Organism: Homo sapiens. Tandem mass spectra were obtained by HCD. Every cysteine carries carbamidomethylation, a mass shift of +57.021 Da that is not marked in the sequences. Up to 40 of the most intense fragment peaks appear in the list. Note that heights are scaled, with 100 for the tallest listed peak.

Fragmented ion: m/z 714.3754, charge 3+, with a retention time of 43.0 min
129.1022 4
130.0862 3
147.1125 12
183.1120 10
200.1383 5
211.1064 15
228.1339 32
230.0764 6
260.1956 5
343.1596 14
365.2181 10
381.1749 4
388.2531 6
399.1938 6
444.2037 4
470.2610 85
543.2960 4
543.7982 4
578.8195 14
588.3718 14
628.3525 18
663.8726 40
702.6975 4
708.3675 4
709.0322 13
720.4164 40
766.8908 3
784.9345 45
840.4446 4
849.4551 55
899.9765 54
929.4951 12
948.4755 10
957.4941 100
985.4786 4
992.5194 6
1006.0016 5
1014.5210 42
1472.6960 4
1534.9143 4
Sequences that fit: {"LNDTEELAVARPEDTVGALK": "99%"}
Modifications: none
Explained intensity: 79%
Backbone bonds with an ion: 15 of 19
From protein: Transmembrane and ubiquitin-like domain-containing protein 2 (TMUB2, Q71RG4)
Protein positions: 181-200
Taxon: Homo sapiens
Order not fixed by the main ion series: P12-D14, T15-V16, G17-A18
Labelled peaks: 129.1022 is y1-H2O, 130.0862 is y1-NH3, 147.1125 is y1, 200.1383 is a2, 211.1064 is b2-NH3, 228.1339 is b2, 230.0764 is int ND, 260.1956 is y2, 343.1596 is b3, 388.2531 is y4, 444.2037 is b4, 543.2960 is y10(2+), 543.7982 is y10(2+) M+1, 578.8195 is y11(2+), 588.3718 is y6, 628.3525 is y12(2+), 663.8726 is y13(2+), 708.3675 is prec-H2O(3+), 720.4164 is y14(2+), 784.9345 is y15(2+), 840.4446 is y16-H2O(2+), 849.4551 is y16(2+), 899.9765 is y17(2+), 929.4951 is y9, 948.4755 is y18-H2O(2+), 957.4941 is y18(2+), 985.4786 is b9, 1006.0016 is y19-NH3(2+), 1014.5210 is y19(2+)